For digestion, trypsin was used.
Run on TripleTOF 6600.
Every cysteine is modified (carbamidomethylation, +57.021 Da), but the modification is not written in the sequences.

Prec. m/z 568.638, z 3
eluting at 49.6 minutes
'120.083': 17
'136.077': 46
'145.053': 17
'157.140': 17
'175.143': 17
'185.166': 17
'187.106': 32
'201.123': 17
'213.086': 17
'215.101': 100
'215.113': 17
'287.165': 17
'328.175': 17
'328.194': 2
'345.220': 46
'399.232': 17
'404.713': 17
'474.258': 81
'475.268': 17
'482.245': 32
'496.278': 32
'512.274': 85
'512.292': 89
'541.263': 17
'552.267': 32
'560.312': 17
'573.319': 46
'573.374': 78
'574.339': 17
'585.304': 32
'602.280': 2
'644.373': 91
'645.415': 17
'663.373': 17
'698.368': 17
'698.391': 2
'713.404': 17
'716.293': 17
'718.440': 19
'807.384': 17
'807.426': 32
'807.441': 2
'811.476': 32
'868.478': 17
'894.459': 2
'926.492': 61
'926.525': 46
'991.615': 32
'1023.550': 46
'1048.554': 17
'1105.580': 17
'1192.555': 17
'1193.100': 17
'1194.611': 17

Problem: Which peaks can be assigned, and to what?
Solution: 345.22 (y(3)), 474.26 (y(4)), 573.32 (y(5)), 287.17 (y(5)^2), 644.37 (y(6)), 807.44 (y(7)), 894.46 (y(8)), 496.28 (y(9)^2), 1048.55 (y(10)), 1105.58 (y(11)), 1192.56 (y(12)), 215.10 (b(2)), 328.19 (b(3)), 399.23 (b(4)), 512.29 (b(5)), 713.40 (b(8)), 215.11 (y(2)-NH3), 187.11 (a(2)), 201.12 (LS internal), 136.08 (imm. Y), 475.27 (y(4) M+1)

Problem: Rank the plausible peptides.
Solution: {"DVIALSGGPSYAVELGR": 0.99}
Probable second peptide in the scan: IPDLIYQFK, 2+, precursor 568.82. Ions: 585.30 (y(4)), 698.39 (y(5)), 811.48 (y(6)), 926.49 (y(7)), 1023.55 (y(8))